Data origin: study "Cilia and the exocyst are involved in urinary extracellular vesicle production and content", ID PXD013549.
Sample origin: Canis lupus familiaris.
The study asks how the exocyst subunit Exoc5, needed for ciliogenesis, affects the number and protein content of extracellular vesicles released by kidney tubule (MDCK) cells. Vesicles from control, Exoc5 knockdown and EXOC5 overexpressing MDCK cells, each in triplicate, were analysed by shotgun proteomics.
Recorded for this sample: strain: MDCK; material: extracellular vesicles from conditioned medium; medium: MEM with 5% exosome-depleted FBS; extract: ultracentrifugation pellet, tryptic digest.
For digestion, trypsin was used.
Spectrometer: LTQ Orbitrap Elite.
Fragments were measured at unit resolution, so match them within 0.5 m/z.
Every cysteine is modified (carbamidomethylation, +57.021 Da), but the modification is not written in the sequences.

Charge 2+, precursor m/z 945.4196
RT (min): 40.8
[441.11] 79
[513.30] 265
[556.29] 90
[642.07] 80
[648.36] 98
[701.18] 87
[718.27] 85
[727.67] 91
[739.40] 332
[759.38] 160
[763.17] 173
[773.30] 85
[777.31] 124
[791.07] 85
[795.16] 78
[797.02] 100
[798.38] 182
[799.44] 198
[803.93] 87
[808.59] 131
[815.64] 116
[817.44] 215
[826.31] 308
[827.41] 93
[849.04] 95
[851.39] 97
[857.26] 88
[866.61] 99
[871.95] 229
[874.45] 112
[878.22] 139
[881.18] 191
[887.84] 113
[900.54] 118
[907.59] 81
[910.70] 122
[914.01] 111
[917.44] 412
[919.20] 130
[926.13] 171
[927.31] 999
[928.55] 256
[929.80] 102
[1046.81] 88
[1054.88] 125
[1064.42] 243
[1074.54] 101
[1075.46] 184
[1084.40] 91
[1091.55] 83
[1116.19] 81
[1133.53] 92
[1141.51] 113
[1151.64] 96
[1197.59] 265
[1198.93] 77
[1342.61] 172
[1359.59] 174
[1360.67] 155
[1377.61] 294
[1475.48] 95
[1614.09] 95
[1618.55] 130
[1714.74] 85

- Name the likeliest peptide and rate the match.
  AASDGQYENQSPEPGSPR (confidence 99%)

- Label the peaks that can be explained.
  513.30 (y5+), 739.40 (y7+), 773.30 (y14++), 826.31 (y8+), 827.41 (y8+ M+1), 874.45 (y16++), 1064.42 (b10+), 1133.53 (b11-H2O+), 1197.59 (y11+), 1342.61 (y12-H2O+), 1359.59 (b13-H2O+), 1360.67 (y12+), 1377.61 (b13+), 1618.55 (b16+)

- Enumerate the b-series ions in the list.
  b10, b13 and b16.

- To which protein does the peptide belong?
  Tensin 1 (TNS1, A0A8P0P322), residues 1261 to 1278; the same sequence is also encoded elsewhere (other genes: 7).

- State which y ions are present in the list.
  y5, y7, y8, y11, y12, y14 and y16.